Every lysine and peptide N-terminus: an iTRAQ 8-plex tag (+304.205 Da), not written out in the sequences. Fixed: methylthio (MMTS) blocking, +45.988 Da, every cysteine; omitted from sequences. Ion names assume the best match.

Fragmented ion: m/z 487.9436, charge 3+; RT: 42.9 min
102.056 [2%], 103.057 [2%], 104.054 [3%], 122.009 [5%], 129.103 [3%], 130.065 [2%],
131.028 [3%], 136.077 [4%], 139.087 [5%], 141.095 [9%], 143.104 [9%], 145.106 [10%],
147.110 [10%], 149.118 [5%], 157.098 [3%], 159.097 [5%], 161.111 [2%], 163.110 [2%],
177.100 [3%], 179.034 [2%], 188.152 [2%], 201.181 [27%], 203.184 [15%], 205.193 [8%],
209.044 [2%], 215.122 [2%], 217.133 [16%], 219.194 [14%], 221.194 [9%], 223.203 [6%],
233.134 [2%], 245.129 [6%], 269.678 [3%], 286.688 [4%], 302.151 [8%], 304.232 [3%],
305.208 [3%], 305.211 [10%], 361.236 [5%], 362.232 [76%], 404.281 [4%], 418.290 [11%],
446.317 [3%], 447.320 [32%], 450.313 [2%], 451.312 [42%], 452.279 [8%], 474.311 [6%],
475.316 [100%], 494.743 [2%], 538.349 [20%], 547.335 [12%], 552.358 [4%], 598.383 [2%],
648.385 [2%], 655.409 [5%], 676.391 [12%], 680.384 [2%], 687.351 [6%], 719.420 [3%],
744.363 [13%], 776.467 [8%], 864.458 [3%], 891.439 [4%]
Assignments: y1 +K (451.312); y2 +F (598.383); y3 +G (655.409); b1 +L (418.290); b2 +E (547.335); b3 +E (676.391); b5 +MG (864.458); a3 (648.385); imm M (104.054); tag ion (305.211)
Ranking:
  LEEMGFK: fairly high
Chemical formula: C52[13C]14H108N14[15N]2O18S
Calculated mass: 1460.8159 Da
Precursor mass error: -4.7 ppm
Matched intensity: 16%
Stretches of unproven order: none

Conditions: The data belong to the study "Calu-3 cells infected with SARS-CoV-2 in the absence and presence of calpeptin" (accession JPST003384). The specimen is from Homo sapiens. Recorded for this sample: strain: Calu-3; material: cells. Peptides were produced with trypsin as the protease. These spectra were measured on TripleTOF 5600.